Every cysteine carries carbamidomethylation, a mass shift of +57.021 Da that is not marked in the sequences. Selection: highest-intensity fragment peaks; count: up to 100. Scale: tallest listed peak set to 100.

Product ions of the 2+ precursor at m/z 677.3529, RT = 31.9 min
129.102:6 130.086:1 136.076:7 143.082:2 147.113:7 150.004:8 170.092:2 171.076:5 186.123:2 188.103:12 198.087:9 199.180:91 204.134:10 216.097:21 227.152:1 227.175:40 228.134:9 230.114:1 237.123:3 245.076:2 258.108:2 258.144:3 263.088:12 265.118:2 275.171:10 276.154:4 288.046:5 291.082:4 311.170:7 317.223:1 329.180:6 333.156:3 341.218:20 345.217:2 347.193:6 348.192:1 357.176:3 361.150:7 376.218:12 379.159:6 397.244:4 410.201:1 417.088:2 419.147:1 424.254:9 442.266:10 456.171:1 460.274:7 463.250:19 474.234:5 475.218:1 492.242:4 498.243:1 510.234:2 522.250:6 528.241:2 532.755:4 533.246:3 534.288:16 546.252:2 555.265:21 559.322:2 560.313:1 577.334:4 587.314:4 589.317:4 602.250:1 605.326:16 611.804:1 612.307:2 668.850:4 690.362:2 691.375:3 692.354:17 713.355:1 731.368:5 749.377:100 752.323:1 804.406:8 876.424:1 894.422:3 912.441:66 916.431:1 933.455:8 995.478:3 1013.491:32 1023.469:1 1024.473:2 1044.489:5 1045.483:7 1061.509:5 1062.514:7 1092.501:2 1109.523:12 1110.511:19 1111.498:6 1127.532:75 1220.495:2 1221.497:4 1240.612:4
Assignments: [(129.102, "y1-H2O"), (130.086, "y1-NH3"), (136.076, "immonium Y"), (143.082, "internal AA"), (147.113, "y1"), (186.123, "y2-H2O"), (188.103, "internal NT-CO"), (198.087, "internal NT-H2O"), (199.180, "a2"), (204.134, "y2"), (216.097, "internal NT"), (227.175, "b2"), (228.134, "internal IN"), (230.114, "internal SAA"), (237.123, "internal TY-CO"), (258.144, "y3-NH3"), (265.118, "internal TY"), (275.171, "y3"), (311.170, "internal INT-H2O"), (329.180, "internal INT"), (341.218, "b3"), (361.150, "internal NTY-H2O"), (376.218, "y4"), (379.159, "internal NTY"), (424.254, "b4-H2O"), (442.266, "b4"), (463.250, "y5"), (492.242, "internal INTY"), (498.243, "y11-H2O^2+"), (534.288, "y6"), (555.265, "y12-H2O^2+"), (577.334, "a5"), (587.314, "b5-H2O"), (605.326, "b5"), (611.804, "y13-H2O^2+"), (612.307, "y13-H2O^2+ isotope"), (692.354, "y8"), (731.368, "b7-H2O"), (749.377, "b7"), (894.422, "y10-H2O"), (912.441, "y10"), (995.478, "y11-H2O"), (1013.491, "y11"), (1062.514, "b11-NH3"), (1109.523, "y12-H2O"), (1110.511, "y12-NH3"), (1127.532, "y12"), (1240.612, "y13")]
Interpretation: IINTYGSAASTAGK, firm, 99%
Modified residues: none; Calculated mass: 1352.6936 Da; Precursor mass error: -1.7 ppm; Backbone bonds with an ion: 13 of 13

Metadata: Species of origin: Homo sapiens. The fragments were produced by HCD.